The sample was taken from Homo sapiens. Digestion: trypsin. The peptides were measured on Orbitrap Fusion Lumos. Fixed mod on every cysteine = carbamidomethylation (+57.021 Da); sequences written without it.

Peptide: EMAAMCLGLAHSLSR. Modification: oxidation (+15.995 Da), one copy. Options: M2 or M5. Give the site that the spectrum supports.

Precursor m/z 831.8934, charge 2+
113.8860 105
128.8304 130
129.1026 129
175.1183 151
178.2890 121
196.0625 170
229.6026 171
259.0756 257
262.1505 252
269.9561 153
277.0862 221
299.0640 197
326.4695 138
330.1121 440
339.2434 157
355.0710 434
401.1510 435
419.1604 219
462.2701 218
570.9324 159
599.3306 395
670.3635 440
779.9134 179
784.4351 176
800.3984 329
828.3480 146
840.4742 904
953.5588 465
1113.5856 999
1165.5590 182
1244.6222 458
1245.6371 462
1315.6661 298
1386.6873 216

The site is M2, and the peptide is written EM[Oxidation]AAMCLGLAHSLSR. For b2 at 277.0862, y11 at 1244.6222 and y12 at 1315.6661, M2 gives a match and placement on M5 gives none.

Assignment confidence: near certain
Interpreted peaks:
y1	175.1183
b2-H2O	259.0756
y2	262.1505
b2	277.0862
b3-H2O	330.1121
b4-H2O	401.1510
b4	419.1604
y4	462.2701
y5	599.3306
y6	670.3635
y8	840.4742
y9	953.5588
y10	1113.5856
y11	1244.6222
y12	1315.6661
y13	1386.6873